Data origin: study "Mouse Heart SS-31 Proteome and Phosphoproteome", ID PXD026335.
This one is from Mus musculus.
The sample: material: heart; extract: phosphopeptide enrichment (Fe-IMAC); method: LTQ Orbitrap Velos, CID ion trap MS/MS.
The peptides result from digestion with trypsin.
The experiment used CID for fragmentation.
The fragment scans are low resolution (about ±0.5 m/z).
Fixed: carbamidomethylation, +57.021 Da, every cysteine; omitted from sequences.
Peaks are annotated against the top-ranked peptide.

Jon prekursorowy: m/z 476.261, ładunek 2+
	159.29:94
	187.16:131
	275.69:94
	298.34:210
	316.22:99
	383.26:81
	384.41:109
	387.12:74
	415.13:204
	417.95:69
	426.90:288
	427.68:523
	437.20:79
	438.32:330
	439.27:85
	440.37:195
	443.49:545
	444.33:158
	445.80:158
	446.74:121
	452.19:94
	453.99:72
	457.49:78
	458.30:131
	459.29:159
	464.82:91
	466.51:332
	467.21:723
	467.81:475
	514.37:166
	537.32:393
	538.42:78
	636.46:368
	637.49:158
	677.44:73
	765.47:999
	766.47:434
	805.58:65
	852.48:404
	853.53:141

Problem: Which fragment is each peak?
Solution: 537.32 is y4, 636.46 is y5, 765.47 is y6, 383.26 is y6(2+), 187.16 is b2, 316.22 is b3, 415.13 is b4, 677.44 is b6, 805.58 is b7, 387.12 is a4, 467.21 is precursor-H2O(2+), 538.42 is y4 isotope, 637.49 is y5 isotope, 766.47 is y6 isotope

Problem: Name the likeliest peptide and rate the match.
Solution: GEEVYVKK (fairly high)

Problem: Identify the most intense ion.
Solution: The identity of the m/z 765.47 peak is y6: the last 6 residues (EVYVKK), charge 1+.

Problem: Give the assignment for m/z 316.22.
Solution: m/z 316.22 corresponds to b3, i.e. the first 3 residues (GEE), charge 1+.